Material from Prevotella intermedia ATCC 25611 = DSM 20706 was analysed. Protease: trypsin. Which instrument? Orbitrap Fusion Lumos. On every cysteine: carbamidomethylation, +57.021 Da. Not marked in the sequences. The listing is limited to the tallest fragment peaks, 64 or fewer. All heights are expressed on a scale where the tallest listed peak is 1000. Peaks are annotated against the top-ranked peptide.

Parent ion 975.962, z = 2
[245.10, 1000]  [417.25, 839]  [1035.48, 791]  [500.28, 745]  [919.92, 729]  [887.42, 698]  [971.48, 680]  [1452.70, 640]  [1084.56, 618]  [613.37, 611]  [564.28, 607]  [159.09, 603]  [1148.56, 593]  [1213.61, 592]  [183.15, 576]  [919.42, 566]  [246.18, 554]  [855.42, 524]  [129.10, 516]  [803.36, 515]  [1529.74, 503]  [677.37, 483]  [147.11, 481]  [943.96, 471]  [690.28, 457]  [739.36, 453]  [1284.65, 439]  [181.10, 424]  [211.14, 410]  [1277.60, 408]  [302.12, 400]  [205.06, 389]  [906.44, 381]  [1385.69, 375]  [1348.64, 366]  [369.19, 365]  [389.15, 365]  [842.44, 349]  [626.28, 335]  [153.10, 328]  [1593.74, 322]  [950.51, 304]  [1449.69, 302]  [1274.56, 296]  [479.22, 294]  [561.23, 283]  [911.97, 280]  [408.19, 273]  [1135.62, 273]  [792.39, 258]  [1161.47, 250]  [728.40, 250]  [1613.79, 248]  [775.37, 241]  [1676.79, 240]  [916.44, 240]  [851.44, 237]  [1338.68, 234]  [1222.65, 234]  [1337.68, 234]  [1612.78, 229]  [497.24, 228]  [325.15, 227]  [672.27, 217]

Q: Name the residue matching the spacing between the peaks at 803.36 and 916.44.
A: With a residue mass of 113.08, leucine or isoleucine (L/I) matches the gap of 113.08.

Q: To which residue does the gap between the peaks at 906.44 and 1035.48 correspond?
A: Here the gap is 129.04, a match for glutamate (E) with its residue mass of 129.04.

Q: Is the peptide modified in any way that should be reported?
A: Yes, oxidation on M3 and oxidation on M14.

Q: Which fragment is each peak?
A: 129.10 y(1)-18, 147.11 y(1), 183.15 a(2), 211.14 b(2), 246.18 y(2), 302.12 int PM[Oxidation]G, 389.15 int PM[Oxidation]GS, 417.25 y(4), 561.23 int PM[Oxidation]GSTA, 564.28 y(5), 613.37 y(6)-64, 677.37 y(6), 728.40 y(7)-64, 739.36 b(8)-64, 775.37 y(7)-17, 792.39 y(7), 803.36 b(8), 842.44 y(8)-64, 887.42 y(17)-64^2, 906.44 y(8), 916.44 b(9), 919.42 y(17)^2, 919.92 y(17)^2 iso1, 943.96 precursor-64^2, 971.48 y(9)-64, 1035.48 y(9), 1084.56 y(10)-64, 1148.56 y(10), 1213.61 y(11)-64, 1274.56 b(12), 1277.60 y(11), 1284.65 y(12)-64, 1348.64 y(12), 1385.69 y(13)-64, 1449.69 y(13), 1529.74 y(15)-64, 1593.74 y(15), 1676.79 y(16)-64

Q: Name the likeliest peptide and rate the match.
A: IPM[Oxidation]GSTAEIENDIM[Oxidation]GNVK [near certain, 99%]
Probably co-isolated: VTWIDDSGKVQTNLGYR, 2+, precursor 976.50. Ions: 500.28 b(4), 851.44 y(7), 950.51 y(8), 1135.62 y(10), 1222.65 y(11), 1337.68 y(12), 1452.70 y(13)